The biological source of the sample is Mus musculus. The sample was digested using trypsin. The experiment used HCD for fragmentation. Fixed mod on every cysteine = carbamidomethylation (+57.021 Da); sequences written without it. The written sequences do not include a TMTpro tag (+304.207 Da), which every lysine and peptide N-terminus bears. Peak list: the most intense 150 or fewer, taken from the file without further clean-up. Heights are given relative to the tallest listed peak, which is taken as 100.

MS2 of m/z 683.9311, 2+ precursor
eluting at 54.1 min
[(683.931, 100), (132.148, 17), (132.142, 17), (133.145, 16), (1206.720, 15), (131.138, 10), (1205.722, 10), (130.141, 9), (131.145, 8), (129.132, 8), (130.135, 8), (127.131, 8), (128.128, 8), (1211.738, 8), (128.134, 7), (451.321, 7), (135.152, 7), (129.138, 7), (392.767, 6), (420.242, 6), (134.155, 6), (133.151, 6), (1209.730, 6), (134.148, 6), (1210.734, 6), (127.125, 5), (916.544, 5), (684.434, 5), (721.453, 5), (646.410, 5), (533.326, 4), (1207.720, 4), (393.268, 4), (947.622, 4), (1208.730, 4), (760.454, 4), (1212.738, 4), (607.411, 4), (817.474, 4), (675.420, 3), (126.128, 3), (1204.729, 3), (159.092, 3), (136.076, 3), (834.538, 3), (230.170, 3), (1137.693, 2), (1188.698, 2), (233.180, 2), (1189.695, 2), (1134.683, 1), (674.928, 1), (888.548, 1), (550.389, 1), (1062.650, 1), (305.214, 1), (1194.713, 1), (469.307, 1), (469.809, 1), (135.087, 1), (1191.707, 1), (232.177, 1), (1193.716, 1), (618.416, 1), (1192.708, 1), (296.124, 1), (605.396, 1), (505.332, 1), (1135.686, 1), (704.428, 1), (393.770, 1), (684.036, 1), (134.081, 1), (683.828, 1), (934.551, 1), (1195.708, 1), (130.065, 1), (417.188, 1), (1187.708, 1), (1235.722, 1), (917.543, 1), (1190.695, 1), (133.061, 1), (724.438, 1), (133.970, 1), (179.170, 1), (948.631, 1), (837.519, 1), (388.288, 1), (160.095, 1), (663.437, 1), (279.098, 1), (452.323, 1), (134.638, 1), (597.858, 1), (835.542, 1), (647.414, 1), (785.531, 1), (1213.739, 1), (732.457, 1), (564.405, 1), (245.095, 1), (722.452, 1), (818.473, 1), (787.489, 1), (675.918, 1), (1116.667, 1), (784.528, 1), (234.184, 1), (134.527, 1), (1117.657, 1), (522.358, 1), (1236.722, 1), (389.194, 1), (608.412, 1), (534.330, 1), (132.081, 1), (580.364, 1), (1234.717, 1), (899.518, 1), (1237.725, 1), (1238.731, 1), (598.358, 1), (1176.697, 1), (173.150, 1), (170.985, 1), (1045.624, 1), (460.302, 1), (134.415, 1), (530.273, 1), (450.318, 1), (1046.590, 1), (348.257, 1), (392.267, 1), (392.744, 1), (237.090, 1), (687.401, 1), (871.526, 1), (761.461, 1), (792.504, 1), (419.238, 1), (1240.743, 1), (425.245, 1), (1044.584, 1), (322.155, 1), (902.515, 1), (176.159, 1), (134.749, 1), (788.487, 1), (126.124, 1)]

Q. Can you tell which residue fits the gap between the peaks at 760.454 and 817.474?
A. The spacing comes out at 57.020. That corresponds to glycine (G), residue mass 57.021.

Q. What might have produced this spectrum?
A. DLLNGVK
Estimated confidence: very strong

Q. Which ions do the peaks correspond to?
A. reporter ion at 126.124 | reporter ion at 126.128 | reporter ion at 127.125 | reporter ion at 127.131 | reporter ion at 128.128 | reporter ion at 128.134 | reporter ion at 129.132 | reporter ion at 129.138 | reporter ion at 130.135 | reporter ion at 130.141 | reporter ion at 131.138 | reporter ion at 131.145 | reporter ion at 132.142 | reporter ion at 132.148 | reporter ion at 133.145 | reporter ion at 133.151 | reporter ion at 134.148 | reporter ion at 134.155 | reporter ion at 135.152 | tag ion at 305.214 | b1 at 420.242 | y1 at 451.321 | y1 M+1 at 452.323 | a2 at 505.332 | b2 at 533.326 | b2 M+1 at 534.330 | y2 at 550.389 | y3 at 607.411 | y3 M+1 at 608.412 | a3 at 618.416 | b3 at 646.410 | b3 M+1 at 647.414 | precursor-H2O 2+ at 674.928 | precursor-NH3 2+ at 675.420 | precursor-NH3 2+ M+1 at 675.918 | precursor 2+ at 683.931 | precursor 2+ M+1 at 684.434 | y4-NH3 at 704.428 | y4 at 721.453 | y4 M+1 at 722.452 | a4 at 732.457 | b4 at 760.454 | b4 M+1 at 761.461 | b5 at 817.474 | b5 M+1 at 818.473 | y5 at 834.538 | y5 M+1 at 835.542 | a6 at 888.548 | b6-NH3 at 899.518 | b6 at 916.544 | b6 M+1 at 917.543 | y6 at 947.622 | y6 M+1 at 948.631

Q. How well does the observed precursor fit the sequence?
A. Calculated m/z 683.9311 implies an error of 0.0 ppm.